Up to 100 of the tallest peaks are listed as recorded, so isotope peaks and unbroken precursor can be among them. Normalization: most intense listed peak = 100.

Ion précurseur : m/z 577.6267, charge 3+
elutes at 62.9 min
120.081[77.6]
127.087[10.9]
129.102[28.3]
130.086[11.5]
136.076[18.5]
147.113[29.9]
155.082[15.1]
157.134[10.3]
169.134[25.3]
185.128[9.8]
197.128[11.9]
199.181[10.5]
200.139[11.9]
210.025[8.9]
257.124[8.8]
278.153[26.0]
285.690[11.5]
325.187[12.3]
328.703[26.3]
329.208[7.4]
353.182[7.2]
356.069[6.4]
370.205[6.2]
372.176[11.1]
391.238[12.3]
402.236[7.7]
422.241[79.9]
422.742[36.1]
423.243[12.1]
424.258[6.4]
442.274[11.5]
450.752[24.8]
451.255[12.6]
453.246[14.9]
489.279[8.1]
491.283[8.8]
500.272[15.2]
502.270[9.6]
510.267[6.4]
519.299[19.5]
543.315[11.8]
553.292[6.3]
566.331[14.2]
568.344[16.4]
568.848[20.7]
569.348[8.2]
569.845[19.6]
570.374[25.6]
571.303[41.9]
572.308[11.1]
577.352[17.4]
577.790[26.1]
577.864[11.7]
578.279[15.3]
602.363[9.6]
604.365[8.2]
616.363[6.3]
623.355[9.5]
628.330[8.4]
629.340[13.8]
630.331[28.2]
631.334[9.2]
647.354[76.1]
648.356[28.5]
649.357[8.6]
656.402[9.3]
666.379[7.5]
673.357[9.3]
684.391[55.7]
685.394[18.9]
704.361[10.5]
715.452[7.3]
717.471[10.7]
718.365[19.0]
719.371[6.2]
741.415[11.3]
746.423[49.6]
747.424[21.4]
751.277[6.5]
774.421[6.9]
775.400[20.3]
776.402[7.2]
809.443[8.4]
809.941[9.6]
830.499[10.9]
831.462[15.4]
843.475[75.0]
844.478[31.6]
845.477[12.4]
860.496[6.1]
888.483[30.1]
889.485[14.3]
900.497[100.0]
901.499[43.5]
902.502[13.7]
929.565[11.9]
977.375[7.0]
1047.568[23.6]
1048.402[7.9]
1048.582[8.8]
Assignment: (-17.03)-QWYESHYALPLGRK, highly likely, 90%
Precursor error: +0.4 ppm
From protein: Small ribosomal subunit protein eS8 (Rps8, P62242)
Position in protein: 111-124
Taxon: Mus musculus
Measured neutral mass: 1729.858 Da
Order not shown by the fragments: Q1-Y7, P10-R13
Peak assignments:
m/z 129.102: y1-H2O
m/z 130.086: y1-NH3
m/z 136.076: imm. Y
m/z 147.113: y1
m/z 285.690: y5++
m/z 519.299: y9-NH3++
m/z 570.374: y5
m/z 977.375: b7
m/z 1048.402: b8
Further peaks fit a co-eluting peptide: IAKEEIFGPVQQIMK [z=3] - b2 185.128, y2 278.153, y3 391.238, y5 647.354, b6 684.391, y6 746.423, b7 831.462, y7 843.475, b8 888.483, y8 900.497, y9 1047.568

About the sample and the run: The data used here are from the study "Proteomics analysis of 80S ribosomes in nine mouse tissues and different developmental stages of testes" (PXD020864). organism=Mus musculus. Experimental condition: material: liver; time: adult; extract: 80S ribosome (monosome) proteins. Protein digestion was performed with trypsin. Instrument used: Orbitrap Fusion Lumos. Fragmentation used: HCD.